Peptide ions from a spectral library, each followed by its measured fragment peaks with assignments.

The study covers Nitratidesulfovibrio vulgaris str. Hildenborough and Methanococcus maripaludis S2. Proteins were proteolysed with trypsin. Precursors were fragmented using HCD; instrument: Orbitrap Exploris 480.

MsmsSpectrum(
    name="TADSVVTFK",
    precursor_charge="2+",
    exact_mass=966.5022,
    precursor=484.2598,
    peak_list=[(100.076, 1), (101.071, 11), (116.132, 2), (120.081, 3, "imm F"), (121.985, 1), (127.087, 2), (129.103, 5, "y1-H2O+"), (130.086, 2, "y1-NH3+"), (145.097, 100, "a2+"), (147.113, 9, "y1+"), (155.083, 2, "b2-H2O+"), (173.073, 1), (173.092, 47, "b2+"), (187.072, 3, "int. AD"), (201.124, 2, "int. VT"), (203.067, 2, "int. DS"), (216.135, 1), (221.130, 2), (270.110, 3, "b3-H2O+"), (274.103, 2, "int. ADS"), (276.171, 2, "y2-H2O+"), (282.178, 1), (284.125, 7, "int. DSV-H2O"), (288.118, 8, "b3+"), (294.182, 18, "y2+"), (300.196, 1), (302.135, 9, "int. DSV"), (327.168, 1), (355.165, 3), (357.141, 2, "b4-H2O+"), (369.215, 3), (373.172, 1, "int. ADSV"), (375.151, 3, "b4+"), (385.173, 3), (387.230, 1), (395.164, 1), (395.230, 31, "y3+"), (401.205, 5, "int. DSVV"), (403.185, 1), (428.213, 1), (446.224, 1, "a5+"), (456.209, 3, "b5-H2O+"), (466.231, 2), (474.222, 1, "b5+"), (475.256, 2, "prec-H2O++"), (494.217, 2), (494.299, 21, "y4+"), (502.254, 4), (532.244, 3), (555.270, 1), (558.152, 1), (593.370, 9, "y5+"), (631.310, 4), (662.391, 1, "y6-H2O+"), (680.399, 29, "y6+"), (685.348, 2), (754.216, 2), (777.412, 8, "y7-H2O+"), (795.233, 2), (795.426, 94, "y7+"), (795.618, 3), (848.445, 2, "y8-H2O+"), (853.274, 1), (866.462, 25, "y8+")]
)
Probability: 0.99

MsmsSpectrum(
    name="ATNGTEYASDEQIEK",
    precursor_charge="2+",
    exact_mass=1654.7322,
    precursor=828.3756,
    peak_list=[(120.283, 3), (129.102, 4, "y1-H2O+"), (145.097, 9, "a2+"), (147.113, 9, "y1+"), (155.082, 7, "b2-H2O+"), (172.072, 7, "int. NG"), (173.093, 11, "b2+"), (255.109, 8, "int. TNG-H2O"), (257.088, 6), (258.144, 9, "y2-H2O+"), (269.125, 9, "b3-H2O+"), (273.120, 8, "int. TNG"), (276.156, 13, "y2+"), (287.136, 5, "b3+"), (339.130, 8), (344.157, 10, "b4+"), (367.127, 4), (384.152, 9), (389.241, 13, "y3+"), (402.162, 6, "int. NGTE"), (409.183, 4), (410.167, 8), (427.194, 12, "b5-H2O+"), (428.180, 6, "b5-NH3+"), (445.204, 6, "b5+"), (460.169, 4, "int. SDEQ"), (468.175, 4), (511.220, 3), (517.301, 10, "y4+"), (521.201, 5), (531.206, 4), (538.226, 7), (539.211, 9), (556.238, 16, "b6-H2O+"), (557.223, 7, "b6-NH3+"), (573.252, 4), (574.247, 7, "b6+"), (644.284, 4), (646.343, 19, "y5+"), (647.797, 4, "y11-H2O++"), (676.297, 5), (694.272, 4), (702.275, 9), (719.301, 7, "b7-H2O+"), (720.293, 6), (733.327, 11, "y13-H2O++"), (742.332, 3, "y13++"), (761.369, 17, "y6+"), (773.329, 5), (790.328, 5), (810.372, 5), (810.865, 8), (819.369, 12, "prec-H2O++"), (848.402, 65, "y7+"), (901.431, 4, "y8-H2O+"), (919.439, 90, "y8+"), (936.397, 3), (1082.502, 100, "y9+"), (1193.536, 11, "y10-H2O+"), (1211.544, 60, "y10+"), (1312.590, 23, "y11+"), (1351.609, 4, "y12-H2O+"), (1369.614, 27, "y12+"), (1483.660, 10, "y13+")]
)
Probability: 0.99

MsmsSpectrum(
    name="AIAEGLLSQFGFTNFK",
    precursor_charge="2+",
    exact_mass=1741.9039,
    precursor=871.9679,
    peak_list=[(120.081, 16, "imm F"), (129.102, 10, "y1-H2O+"), (143.118, 6, "int. GL-CO"), (147.113, 7, "y1+"), (157.134, 46, "a2+"), (171.113, 6, "int. GL"), (173.128, 9, "int. LS-CO"), (185.129, 47, "b2+"), (201.088, 19, "int. AE"), (201.124, 10, "int. LS"), (216.098, 10, "int. SQ"), (256.166, 28, "b3+"), (258.109, 28, "int. AEG"), (286.140, 6), (294.182, 10, "y2+"), (300.157, 12, "int. EGL"), (329.145, 8), (343.200, 12), (353.183, 6), (355.234, 7), (357.215, 7, "a4+"), (371.190, 16), (371.249, 7), (385.205, 11, "b4+"), (397.208, 5), (408.225, 16, "y3+"), (414.237, 13, "a5+"), (439.257, 7), (442.231, 33, "b5+"), (453.273, 6), (456.284, 8), (466.267, 8), (484.280, 11), (509.272, 29, "y4+"), (510.292, 16), (527.322, 26, "a6+"), (537.305, 6, "b6-H2O+"), (555.316, 34, "b6+"), (656.341, 14, "y5+"), (668.396, 6, "b7+"), (713.364, 42, "y6+"), (860.432, 49, "y7+"), (882.449, 5), (971.469, 13, "y8-NH3+"), (988.493, 21, "y8+"), (1033.016, 7), (1057.519, 6, "y9-H2O+"), (1058.507, 9), (1075.524, 100, "y9+"), (1097.537, 11), (1147.070, 12), (1147.569, 23), (1171.592, 6, "y10-NH3+"), (1188.608, 67, "y10+"), (1196.604, 8), (1197.106, 14), (1232.117, 10), (1232.622, 21), (1301.688, 12, "y11+"), (1358.712, 31, "y12+"), (1487.742, 8, "y13+"), (1488.760, 11), (1558.776, 11), (1559.781, 11)]
)
Probability: 0.99

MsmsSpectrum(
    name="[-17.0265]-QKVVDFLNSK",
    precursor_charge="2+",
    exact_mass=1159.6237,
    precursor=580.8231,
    peak_list=[(120.081, 8, "imm F"), (129.103, 55, "y1-H2O+"), (130.087, 3, "y1-NH3+"), (147.113, 6, "y1+"), (171.149, 6, "int. VV-CO"), (183.151, 5), (199.145, 3, "int. VV"), (216.136, 3, "y2-H2O+"), (222.125, 18, "b2-H2O+"), (223.108, 2, "b2-NH3+"), (233.165, 7), (234.146, 16, "y2+"), (240.135, 78, "b2+"), (240.167, 2), (256.167, 5), (261.162, 4), (263.105, 4, "int. DF"), (311.209, 14, "a3+"), (314.172, 4, "int. VVD"), (321.193, 30, "b3-H2O+"), (330.178, 3, "y3-H2O+"), (331.162, 9, "y3-NH3+"), (339.204, 80, "b3+"), (348.189, 35, "y3+"), (355.163, 3), (362.170, 5, "int. VDF"), (376.190, 5, "int. DFL"), (410.278, 22, "a4+"), (433.247, 2), (438.273, 28, "b4+"), (444.245, 3, "y4-NH3+"), (446.275, 2), (454.232, 4), (461.276, 20, "y4+"), (475.257, 4), (525.301, 3, "y9++"), (535.291, 2, "b5-H2O+"), (553.300, 12, "b5+"), (571.817, 3, "prec-H2O++"), (572.318, 6), (574.324, 3), (577.263, 3), (585.354, 2), (589.301, 3), (590.326, 2), (591.315, 3, "y5-NH3+"), (601.300, 4), (608.216, 2), (608.343, 48, "y5+"), (692.336, 3), (696.415, 3), (700.366, 6, "b6+"), (705.358, 4, "y6-H2O+"), (706.346, 5, "y6-NH3+"), (723.370, 100, "y6+"), (785.460, 2, "a7+"), (804.435, 4, "y7-H2O+"), (805.411, 5, "y7-NH3+"), (813.453, 4, "b7+"), (822.439, 83, "y7+"), (903.499, 3, "y8-H2O+"), (904.487, 2, "y8-NH3+"), (921.509, 45, "y8+"), (940.497, 4)]
)
Probability: 0.99

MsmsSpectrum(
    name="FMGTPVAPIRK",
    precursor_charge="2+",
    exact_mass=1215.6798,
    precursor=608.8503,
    peak_list=[(104.053, 4, "imm M"), (120.081, 14, "imm F"), (129.103, 5, "y1-H2O+"), (136.076, 2), (147.113, 3, "y1+"), (159.077, 3, "int. GT"), (169.134, 4, "int. PV-CO"), (175.120, 2), (189.070, 2), (197.129, 3, "int. PV"), (203.119, 23), (227.104, 2), (231.117, 3), (246.183, 2), (251.122, 37, "a2+"), (268.167, 2, "int. PVA"), (272.107, 2, "int. MGT-H2O"), (279.117, 18, "b2+"), (288.136, 2), (290.118, 3, "int. MGT"), (336.139, 12, "b3+"), (360.160, 2), (364.152, 5), (390.760, 19, "y7++"), (391.181, 2), (392.166, 5), (409.190, 4, "a4+"), (409.248, 2), (419.176, 5, "b4-H2O+"), (432.278, 2, "y8-H2O++"), (437.187, 7, "b4+"), (441.285, 2, "y8++"), (460.790, 7, "y9-H2O++"), (469.794, 2, "y9++"), (496.325, 2, "y4-NH3+"), (513.353, 14, "y4+"), (514.769, 7), (526.310, 2, "y10-H2O++"), (535.317, 2, "y10++"), (543.281, 2), (575.306, 2), (584.391, 15, "y5+"), (599.845, 6, "prec-H2O++"), (634.409, 2, "int. PVAPIR"), (652.417, 11), (673.367, 3), (674.374, 3), (683.460, 7, "y6+"), (744.401, 4), (763.488, 3, "y7-NH3+"), (780.512, 100, "y7+"), (785.407, 1), (802.435, 3), (810.487, 3), (857.476, 3), (881.562, 4, "y8+"), (894.563, 2), (920.574, 4, "y9-H2O+"), (928.487, 2), (931.475, 3), (938.583, 39, "y9+"), (986.531, 3), (1069.625, 3, "y10+"), (1085.553, 3)]
)
Probability: 0.99